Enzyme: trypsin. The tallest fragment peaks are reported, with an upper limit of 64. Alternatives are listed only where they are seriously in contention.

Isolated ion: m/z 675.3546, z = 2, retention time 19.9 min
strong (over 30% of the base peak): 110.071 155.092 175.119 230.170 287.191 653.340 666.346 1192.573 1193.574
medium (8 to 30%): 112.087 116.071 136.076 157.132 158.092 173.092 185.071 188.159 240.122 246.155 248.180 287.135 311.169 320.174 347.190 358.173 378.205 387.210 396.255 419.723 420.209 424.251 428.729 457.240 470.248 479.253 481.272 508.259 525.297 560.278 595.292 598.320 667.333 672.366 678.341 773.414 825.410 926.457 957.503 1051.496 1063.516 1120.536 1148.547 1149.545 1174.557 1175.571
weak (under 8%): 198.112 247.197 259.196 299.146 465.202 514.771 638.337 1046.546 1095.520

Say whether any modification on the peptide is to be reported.
Yes, modified as follows: a TMT 6/10/11-plex tag on the N-terminus.

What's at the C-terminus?
It is arginine (R).

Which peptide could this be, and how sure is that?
{"(tmt)-GHTFTTTAER": 0.99}

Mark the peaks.
110.071 → H immonium
112.087 → R-17 immonium
158.092 → y1-17
173.092 → internal TA
175.119 → y1
230.170 → cleaved tag
259.196 → a1
287.135 → y2-17
287.191 → b1
358.173 → y3-17
378.205 → b5-18^2
387.210 → b5^2
396.255 → a2
424.251 → b2
428.729 → b6-18^2
479.253 → b7-18^2
514.771 → b8-18^2
525.297 → b3
666.346 → prec-18^2
672.366 → b4
678.341 → y6
773.414 → b5
825.410 → y7
926.457 → y8
957.503 → b7-18
1046.546 → b8
1063.516 → y9

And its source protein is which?
Actin-2 (ACT2, Q8ILW9), residues 197 to 206.

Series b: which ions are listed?
b1, b2, b3, b4, b5 and b8.